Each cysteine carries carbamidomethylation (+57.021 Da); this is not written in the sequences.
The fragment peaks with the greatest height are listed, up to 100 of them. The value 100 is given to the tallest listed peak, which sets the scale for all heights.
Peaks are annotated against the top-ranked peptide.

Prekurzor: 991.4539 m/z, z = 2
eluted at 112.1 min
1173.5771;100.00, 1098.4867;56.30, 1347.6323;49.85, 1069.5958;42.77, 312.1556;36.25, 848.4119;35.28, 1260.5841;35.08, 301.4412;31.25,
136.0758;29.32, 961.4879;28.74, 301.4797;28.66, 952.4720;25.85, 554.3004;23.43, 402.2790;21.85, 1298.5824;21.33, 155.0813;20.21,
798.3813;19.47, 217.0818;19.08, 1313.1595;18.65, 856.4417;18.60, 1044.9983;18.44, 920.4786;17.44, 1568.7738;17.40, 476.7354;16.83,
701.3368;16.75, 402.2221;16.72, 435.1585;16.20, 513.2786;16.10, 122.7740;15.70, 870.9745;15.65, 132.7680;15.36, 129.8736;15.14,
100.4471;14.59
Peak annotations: 848.4119 = y8, 961.4879 = y9 +L, 1173.5771 = y11 +PD, 1260.5841 = y12 +S, 1347.6323 = y13 +S, 217.0818 = b2 +DT, 513.2786 = y5-18, 312.1556 = b3-18
ID: DTLSSMSSPDLTSELGEGR, 90%
Mods: none
Molecular formula: C79H132N22O35S
Calculated mass: 1980.8946 Da
Share of listed intensity explained: 37%
Measured neutral mass: 1980.893 Da
Order not shown by the fragments: D1-T2, L3-M6, P9-D10, T12-R19

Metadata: The sample material stems from Sus scrofa domesticus. Enzymatic digestion was performed using trypsin. Spectra from Q Exactive HF, fragmentation method HCD.